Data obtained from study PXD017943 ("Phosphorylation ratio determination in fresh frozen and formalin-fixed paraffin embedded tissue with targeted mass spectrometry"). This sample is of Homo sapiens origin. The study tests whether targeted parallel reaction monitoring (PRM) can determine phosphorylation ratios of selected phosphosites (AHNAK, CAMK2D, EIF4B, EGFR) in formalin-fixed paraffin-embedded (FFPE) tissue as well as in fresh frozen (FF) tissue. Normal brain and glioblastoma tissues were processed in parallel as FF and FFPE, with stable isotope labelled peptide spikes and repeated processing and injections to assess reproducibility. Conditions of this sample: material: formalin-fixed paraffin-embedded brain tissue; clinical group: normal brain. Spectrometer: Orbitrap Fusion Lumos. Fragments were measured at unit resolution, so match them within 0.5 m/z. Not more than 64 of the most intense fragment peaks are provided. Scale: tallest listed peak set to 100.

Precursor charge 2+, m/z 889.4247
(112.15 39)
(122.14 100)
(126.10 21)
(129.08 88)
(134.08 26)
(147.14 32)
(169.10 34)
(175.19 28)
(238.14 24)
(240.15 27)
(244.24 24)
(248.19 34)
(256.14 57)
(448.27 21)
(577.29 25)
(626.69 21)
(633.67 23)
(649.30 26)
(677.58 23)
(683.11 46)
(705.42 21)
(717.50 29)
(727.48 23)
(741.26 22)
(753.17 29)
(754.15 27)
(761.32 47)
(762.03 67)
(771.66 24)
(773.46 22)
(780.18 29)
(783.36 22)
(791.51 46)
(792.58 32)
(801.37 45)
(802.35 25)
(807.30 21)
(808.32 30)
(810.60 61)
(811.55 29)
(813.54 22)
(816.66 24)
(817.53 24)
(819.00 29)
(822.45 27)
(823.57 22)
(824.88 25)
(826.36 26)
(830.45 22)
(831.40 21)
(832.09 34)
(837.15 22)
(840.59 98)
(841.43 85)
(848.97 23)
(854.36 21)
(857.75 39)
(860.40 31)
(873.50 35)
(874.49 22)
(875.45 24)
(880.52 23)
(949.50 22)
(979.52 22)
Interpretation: SAPASPVQS[Phospho]PAKEAETK - 95%
Formula: C72H121N20O30P
Explained intensity: 32%
Bond coverage: 9 of 16
Protein match: Beta-adducin (ADD2, P35612)
Species: Homo sapiens
Peak labels:
129.08: y1-H2O
147.14: y1
238.14: b3-H2O
248.19: y2
256.14: b3
448.27: y4
577.29: y5
677.58: y13-H3PO4^2+
683.11: y12^2+
705.42: y6
762.03: y14^2+
810.60: y15^2+
840.59: precursor-H3PO4^2+
873.50: y8
874.49: y8 13C
880.52: precursor-H2O^2+